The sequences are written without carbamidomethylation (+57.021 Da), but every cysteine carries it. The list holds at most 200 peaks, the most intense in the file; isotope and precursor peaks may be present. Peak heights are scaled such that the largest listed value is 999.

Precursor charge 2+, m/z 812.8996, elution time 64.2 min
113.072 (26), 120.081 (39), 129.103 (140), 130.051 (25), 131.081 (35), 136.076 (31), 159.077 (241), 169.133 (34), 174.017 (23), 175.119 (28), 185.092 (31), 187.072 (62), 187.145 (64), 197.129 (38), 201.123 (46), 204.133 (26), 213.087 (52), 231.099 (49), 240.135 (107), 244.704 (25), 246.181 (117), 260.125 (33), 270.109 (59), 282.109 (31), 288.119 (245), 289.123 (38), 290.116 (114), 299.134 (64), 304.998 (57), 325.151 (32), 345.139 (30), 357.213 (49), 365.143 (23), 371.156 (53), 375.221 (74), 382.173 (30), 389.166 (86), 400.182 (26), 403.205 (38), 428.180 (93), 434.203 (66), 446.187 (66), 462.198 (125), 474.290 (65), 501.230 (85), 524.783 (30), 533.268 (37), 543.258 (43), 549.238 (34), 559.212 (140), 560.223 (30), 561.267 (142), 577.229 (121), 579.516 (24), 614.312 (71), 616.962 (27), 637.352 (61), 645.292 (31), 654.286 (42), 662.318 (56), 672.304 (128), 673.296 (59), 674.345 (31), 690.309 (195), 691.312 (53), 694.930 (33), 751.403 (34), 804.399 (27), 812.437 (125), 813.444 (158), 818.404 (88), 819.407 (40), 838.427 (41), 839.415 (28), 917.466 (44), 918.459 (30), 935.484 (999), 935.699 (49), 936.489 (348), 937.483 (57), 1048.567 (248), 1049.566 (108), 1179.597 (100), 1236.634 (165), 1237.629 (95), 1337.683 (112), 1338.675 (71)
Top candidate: TGETGMLPSNYVEKV (99%)
Molecular formula: C70H113N17O25S; Mass error: +2.0 ppm; Bonds covered: 12 of 14; Measured neutral mass: 1623.785 Da
What each peak is: 131.081 (a2), 136.076 (immonium Y), 159.077 (b2), 185.092 (internal PS), 187.072 (internal GE), 213.087 (internal ET-H2O), 231.099 (internal ET), 246.181 (y2), 260.125 (a3), 270.109 (b3-H2O), 288.119 (b3), 289.123 (b3 isotope), 290.116 (internal TGM), 299.134 (internal PSN), 345.139 (internal GETG), 357.213 (y3-H2O), 365.143 (internal SNY), 371.156 (b4-H2O), 375.221 (y3), 389.166 (b4), 428.180 (b5-H2O), 446.187 (b5), 462.198 (internal PSNY), 474.290 (y4), 524.783 (y9 2+), 559.212 (b6-H2O), 561.267 (internal PSNYV), 577.229 (b6), 637.352 (y5), 662.318 (a7), 672.304 (b7-H2O), 690.309 (b7), 691.312 (b7 isotope), 751.403 (y6), 804.399 (p-NH3 2+), 838.427 (y7), 917.466 (y8-H2O), 935.484 (y8), 936.489 (y8 isotope), 1048.567 (y9), 1049.566 (y9 isotope), 1179.597 (y10), 1236.634 (y11), 1237.629 (y11 isotope), 1337.683 (y12), 1338.675 (y12 isotope)

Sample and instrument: The proteins underwent trypsin digestion. MS instrument: Q Exactive HF-X | fragmentation: HCD.